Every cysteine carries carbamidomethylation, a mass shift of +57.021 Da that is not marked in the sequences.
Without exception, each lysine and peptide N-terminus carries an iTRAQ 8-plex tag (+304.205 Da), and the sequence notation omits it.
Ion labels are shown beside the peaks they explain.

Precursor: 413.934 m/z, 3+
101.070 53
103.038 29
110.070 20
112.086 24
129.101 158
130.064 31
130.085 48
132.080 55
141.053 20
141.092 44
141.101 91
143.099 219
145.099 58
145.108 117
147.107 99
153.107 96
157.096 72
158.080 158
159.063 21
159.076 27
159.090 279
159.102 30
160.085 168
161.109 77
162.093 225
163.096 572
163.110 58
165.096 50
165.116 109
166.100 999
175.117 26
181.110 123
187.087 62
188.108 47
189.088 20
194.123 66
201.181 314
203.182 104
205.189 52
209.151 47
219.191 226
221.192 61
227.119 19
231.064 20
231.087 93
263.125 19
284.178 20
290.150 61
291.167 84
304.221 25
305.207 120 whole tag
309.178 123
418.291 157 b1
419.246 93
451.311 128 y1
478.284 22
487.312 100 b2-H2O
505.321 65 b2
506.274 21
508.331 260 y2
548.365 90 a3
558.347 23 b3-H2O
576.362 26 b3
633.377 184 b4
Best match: ISAGVGK
Confidence: 90%
PTMs: only the fixed ones
Calculated mass: 1238.7808 Da
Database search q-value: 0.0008
Protein match: Ejaculatory bulb-specific protein 1 (Ebp, Q9U6L5)
Taxon: Drosophila melanogaster
Precursor neutral mass: 1238.780 Da

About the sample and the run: Origin (species): Drosophila melanogaster. The sample: material: male reproductive system (testis, accessory gland, ejaculatory duct, ejaculatory bulb); extract: TiO2 phosphopeptide enrichment; mixed conditions: Wolbachia wMel-infected and uninfected males, 3 replicates each. Peptides were generated by digestion with trypsin. The mass spectrometer used was Q Exactive HF, with HCD as the fragmentation method.